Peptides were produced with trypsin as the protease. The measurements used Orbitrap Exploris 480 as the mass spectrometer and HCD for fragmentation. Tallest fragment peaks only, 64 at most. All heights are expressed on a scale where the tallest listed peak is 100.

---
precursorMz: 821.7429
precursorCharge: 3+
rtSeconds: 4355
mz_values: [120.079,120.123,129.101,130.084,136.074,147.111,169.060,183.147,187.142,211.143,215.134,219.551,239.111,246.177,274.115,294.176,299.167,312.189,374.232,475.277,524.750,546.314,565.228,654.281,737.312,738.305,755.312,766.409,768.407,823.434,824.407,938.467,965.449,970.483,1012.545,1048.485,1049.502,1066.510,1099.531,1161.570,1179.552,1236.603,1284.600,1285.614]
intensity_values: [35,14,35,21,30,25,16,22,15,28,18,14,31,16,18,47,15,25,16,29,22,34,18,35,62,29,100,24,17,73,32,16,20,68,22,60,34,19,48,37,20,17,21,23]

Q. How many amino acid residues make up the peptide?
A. It has 23 residues.

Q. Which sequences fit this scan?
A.
#1 THTQDATPLTLGQEFGGYATQVK: 0.99

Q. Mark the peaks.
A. 147.111 = y1 | 246.177 = y2 | 374.232 = y3 | 475.277 = y4 | 546.314 = y5 | 766.409 = y7 | 823.434 = y8 | 970.483 = y9 | 1099.531 = y10 | 1284.600 = y12 | 239.111 = b2 | 654.281 = b6 | 755.312 = b7 | 965.449 = b9 | 1066.510 = b10 | 1236.603 = b12 | 129.101 = y1-H2O | 130.084 = y1-NH3 | 565.228 = b5-H2O | 737.312 = b7-H2O | 738.305 = b7-NH3 | 1048.485 = b10-H2O | 1049.502 = b10-NH3 | 524.750 = b10-H2O++ | 1161.570 = b11-H2O | 183.147 = internal PL-CO | 187.142 = internal LT-CO | 211.143 = internal PL | 215.134 = internal LT | 294.176 = internal TPL-H2O | 299.167 = internal LGQ | 312.189 = internal TPL | 120.079 = imm(F) | 136.074 = imm(Y) | 1285.614 = y12 isotope

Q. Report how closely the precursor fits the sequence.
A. The error is -0.4 ppm, given a calculated m/z of 821.7432.

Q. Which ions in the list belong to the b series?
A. b2, b6, b7, b9, b10 and b12.